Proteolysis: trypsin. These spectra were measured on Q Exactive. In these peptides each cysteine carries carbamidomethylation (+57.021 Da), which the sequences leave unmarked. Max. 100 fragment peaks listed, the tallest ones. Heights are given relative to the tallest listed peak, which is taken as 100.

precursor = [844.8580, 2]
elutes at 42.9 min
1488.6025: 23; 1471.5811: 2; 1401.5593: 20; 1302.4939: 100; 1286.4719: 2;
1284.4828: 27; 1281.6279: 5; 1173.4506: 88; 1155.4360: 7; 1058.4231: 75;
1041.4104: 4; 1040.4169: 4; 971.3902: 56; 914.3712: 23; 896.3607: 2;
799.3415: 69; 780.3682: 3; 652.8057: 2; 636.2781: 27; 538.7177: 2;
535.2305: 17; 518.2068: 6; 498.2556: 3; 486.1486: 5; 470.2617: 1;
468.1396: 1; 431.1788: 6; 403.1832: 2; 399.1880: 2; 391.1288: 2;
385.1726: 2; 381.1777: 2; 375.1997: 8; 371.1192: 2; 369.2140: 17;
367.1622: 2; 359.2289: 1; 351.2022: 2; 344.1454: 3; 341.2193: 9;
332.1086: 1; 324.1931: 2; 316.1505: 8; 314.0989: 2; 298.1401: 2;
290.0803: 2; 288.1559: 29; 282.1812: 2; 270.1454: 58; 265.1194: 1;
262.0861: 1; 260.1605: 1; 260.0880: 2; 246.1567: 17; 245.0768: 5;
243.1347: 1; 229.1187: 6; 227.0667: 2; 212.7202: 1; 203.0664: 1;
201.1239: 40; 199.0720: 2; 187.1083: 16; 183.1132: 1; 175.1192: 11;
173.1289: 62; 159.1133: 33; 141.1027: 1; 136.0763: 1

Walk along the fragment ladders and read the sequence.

The 2+ precursor at m/z 844.8580 corresponds to a neutral mass of 1687.701 Da.

y series, read from the C-terminus, starting from water plus a proton (19.018):
y1 175.1192: +156.1014 = R
y2 246.1567: +71.0375 = A
y3 375.1997: +129.0430 = E
y4 535.2305: +160.0308 = C(+57.02)
y5 636.2781: +101.0476 = T
y6 799.3415: +163.0634 = Y
y7 914.3712: +115.0297 = D
y8 971.3902: +57.0190 = G
y9 1058.4231: +87.0329 = S
y10 1173.4506: +115.0275 = D
y11 1302.4939: +129.0433 = E
y12 1401.5593: +99.0654 = V
y13 1488.6025: +87.0432 = S
The gap from the last y ion to the whole peptide (MH+) is 200.11, which corresponds to a gap consistent with L/I + S, or T + V

Starting from a proton (1.007), the b series reads from the N-terminus:
b2 201.1239: +200.1166 = a gap consistent with L/I + S, or T + V
b3 288.1559: +87.0320 = S

Sequence with mass gaps: [200.1166]SVEDSGDYTCEAR.

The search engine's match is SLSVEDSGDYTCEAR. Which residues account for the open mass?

200.1166 = SL (calculated 200.116)
Whole peptide: calculated 1687.700 Da, measured 1687.701.

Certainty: almost certain, 99%
Peak identities: {"136.0763": "Imm-Y", "159.1133": "int SV-CO", "173.1289": "a2", "175.1192": "y1", "183.1132": "b2-H2O", "187.1083": "int SV", "201.1239": "b2", "203.0664": "int DS", "227.0667": "int ED-H2O", "229.1187": "int VE", "245.0768": "int ED", "246.1567": "y2", "260.0880": "int DSG", "260.1605": "a3", "262.0861": "int TC", "265.1194": "int YT", "270.1454": "b3-H2O", "288.1559": "b3", "290.0803": "int CE", "298.1401": "int SVE-H2O", "314.0989": "int EDS-H2O", "316.1505": "int SVE", "332.1086": "int EDS", "344.1454": "int VED", "369.2140": "b4-H2O", "375.1997": "y3", "391.1288": "int TCE", "431.1788": "int SVED", "498.2556": "b5-H2O", "518.2068": "y4-NH3", "535.2305": "y4", "636.2781": "y5", "799.3415": "y6", "896.3607": "y7-H2O", "914.3712": "y7", "971.3902": "y8", "1040.4169": "y9-H2O", "1058.4231": "y9", "1155.4360": "y10-H2O", "1173.4506": "y10", "1284.4828": "y11-H2O", "1302.4939": "y11", "1401.5593": "y12", "1488.6025": "y13"}